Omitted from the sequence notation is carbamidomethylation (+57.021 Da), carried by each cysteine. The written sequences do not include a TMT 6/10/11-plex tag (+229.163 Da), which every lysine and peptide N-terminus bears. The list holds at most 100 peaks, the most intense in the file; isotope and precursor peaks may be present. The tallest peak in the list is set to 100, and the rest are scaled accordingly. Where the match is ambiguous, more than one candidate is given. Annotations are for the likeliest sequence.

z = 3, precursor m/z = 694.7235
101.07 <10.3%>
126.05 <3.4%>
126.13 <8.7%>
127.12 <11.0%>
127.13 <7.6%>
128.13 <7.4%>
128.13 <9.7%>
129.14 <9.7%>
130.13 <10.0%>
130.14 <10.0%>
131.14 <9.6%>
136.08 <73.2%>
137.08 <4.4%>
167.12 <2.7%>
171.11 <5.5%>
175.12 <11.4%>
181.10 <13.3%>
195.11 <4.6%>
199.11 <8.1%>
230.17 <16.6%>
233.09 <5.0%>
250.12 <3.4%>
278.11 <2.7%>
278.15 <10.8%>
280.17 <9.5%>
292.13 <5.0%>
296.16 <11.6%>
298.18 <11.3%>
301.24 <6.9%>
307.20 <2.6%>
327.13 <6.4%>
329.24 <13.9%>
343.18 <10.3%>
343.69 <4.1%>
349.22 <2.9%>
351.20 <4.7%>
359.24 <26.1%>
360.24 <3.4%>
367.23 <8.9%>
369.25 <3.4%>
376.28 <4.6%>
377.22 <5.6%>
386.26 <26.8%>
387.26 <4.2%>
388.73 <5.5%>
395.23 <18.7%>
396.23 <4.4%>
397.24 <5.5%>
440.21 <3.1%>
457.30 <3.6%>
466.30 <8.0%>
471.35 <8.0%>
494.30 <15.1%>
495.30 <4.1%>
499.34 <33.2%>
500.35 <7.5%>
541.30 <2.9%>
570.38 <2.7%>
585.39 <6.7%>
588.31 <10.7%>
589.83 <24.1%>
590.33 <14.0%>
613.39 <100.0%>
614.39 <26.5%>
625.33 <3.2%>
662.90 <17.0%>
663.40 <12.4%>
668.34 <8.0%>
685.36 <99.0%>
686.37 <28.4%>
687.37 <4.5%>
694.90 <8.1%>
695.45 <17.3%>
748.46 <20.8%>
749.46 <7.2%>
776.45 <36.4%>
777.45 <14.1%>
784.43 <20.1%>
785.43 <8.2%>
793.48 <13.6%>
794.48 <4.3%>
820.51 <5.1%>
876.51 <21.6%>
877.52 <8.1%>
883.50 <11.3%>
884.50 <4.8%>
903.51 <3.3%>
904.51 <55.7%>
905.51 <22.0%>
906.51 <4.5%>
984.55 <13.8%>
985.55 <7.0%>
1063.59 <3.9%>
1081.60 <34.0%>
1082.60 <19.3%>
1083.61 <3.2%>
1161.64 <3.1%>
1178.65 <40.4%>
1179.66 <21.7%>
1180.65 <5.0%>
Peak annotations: 175.12 y1 +R; 359.24 y3 +LA; 588.31 y6 +GGD; 685.36 y7 +P; 343.18 y7^2; 784.43 y8 +V; 883.50 y9 +V; 984.55 y10 +T; 1081.60 y11 +P; 541.30 y11^2; 1178.65 y12 +P; 589.83 y12^2; 329.24 b1 +V; 386.26 b2 +G; 499.34 b3 +I; 613.39 b4 +N; 776.45 b5 +Y; 904.51 b6 +Q; 668.34 y7-NH3; 1063.59 y11-H2O; 301.24 a1; 471.35 a3; 585.39 a4; 748.46 a5; 876.51 a6; 167.12 int. PP-CO; 171.11 int. GI; 181.10 int. PT-H2O; 195.11 int. PP; 199.11 int. PT; 250.12 int. NY-CO; 278.11 int. NY; 278.15 int. PPT-H2O; 280.17 int. PTV-H2O; 292.13 int. YQ; 296.16 int. PPT; 298.18 int. PTV; 327.13 int. PGGD; 395.23 int. PPTV; 397.24 int. PTVV; 440.21 int. PGGDL; 494.30 int. PPTVV; 101.07 immonium Q; 136.08 immonium Y; 230.17 whole tag; 126.13 tag reporter; 127.12 tag reporter; 127.13 tag reporter; 128.13 tag reporter; 128.13 tag reporter; 129.14 tag reporter; 130.13 tag reporter; 130.14 tag reporter; 131.14 tag reporter; 137.08 immonium Y 13C; 343.69 y7^2 13C; 360.24 y3 13C; 387.26 b2 13C; 396.23 int. PPTV 13C; 495.30 int. PPTVV 13C; 500.35 b3 13C; 590.33 y12^2 13C; 614.39 b4 13C; 686.37 y7 13C; 687.37 y7 13C2; 749.46 a5 13C; 777.45 b5 13C; 785.43 y8 13C; 877.52 a6 13C; 884.50 y9 13C; 905.51 b6 13C; 906.51 b6 13C2; 985.55 y10 13C; 1082.60 y11 13C; 1083.61 y11 13C2; 1179.66 y12 13C; 1180.65 y12 13C2
Potential peptides: {"VGINYQPPTVVPGGDLAR": 0.99}
Formula: C91[13C]4H153N24[15N]O27
Monoisotopic mass: 2081.1472 Da
Error: +0.7 ppm
Explained intensity: 89%
Backbone bonds with an ion: 14 of 17
From protein: Tubulin alpha-1C chain (Tuba1c, Q6AYZ1)
Position in protein: 353-370
Measured neutral mass: 2081.149 Da
Order not shown by the fragments: G13-D15, L16-A17

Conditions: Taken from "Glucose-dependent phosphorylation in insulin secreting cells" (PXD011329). Organism: Rattus norvegicus. Sample conditions: strain: INS-1E; material: cell lysate; medium: Krebs-Ringer bicarbonate HEPES buffer; multiplexed conditions: high glucose 16.7 mM and low glucose 2.5 mM at 5, 30 and 60 min. Proteolysis: trypsin. The experiment used LTQ Orbitrap Elite as its mass spectrometer.